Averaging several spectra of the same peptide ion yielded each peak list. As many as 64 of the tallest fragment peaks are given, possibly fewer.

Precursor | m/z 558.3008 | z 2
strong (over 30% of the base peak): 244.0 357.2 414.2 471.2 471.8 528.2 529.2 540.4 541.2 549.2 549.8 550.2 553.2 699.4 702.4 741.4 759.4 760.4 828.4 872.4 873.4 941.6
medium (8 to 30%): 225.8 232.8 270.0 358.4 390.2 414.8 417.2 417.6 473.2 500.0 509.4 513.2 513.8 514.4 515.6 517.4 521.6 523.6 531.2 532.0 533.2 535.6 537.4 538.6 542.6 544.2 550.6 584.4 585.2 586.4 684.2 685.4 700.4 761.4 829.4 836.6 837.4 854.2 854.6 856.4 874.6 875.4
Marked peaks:
244.0,y2
357.2,y3
414.2,y4
513.2,y5
584.4,y6
699.4,y7
828.4,y8
414.8,y8^2
941.6,y9
471.2,y9^2
417.2,b4
702.4,b7
759.4,b8
872.4,b9
270.0,b3-18
549.2,precursor-18^2
358.4,y3 iso1
700.4,y7 iso1
829.4,y8 iso1
873.4,b9 iso1
Call: SSLEDAVGLPK
Assignment confidence: secure, 99%
PTMs: none
Calculated mass: 1114.5870 Da
Order not shown by the fragments: P10-K11

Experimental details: Origin (species): Danio rerio. Fragmented by CID. MS2 resolution: low (0.5 m/z tolerance).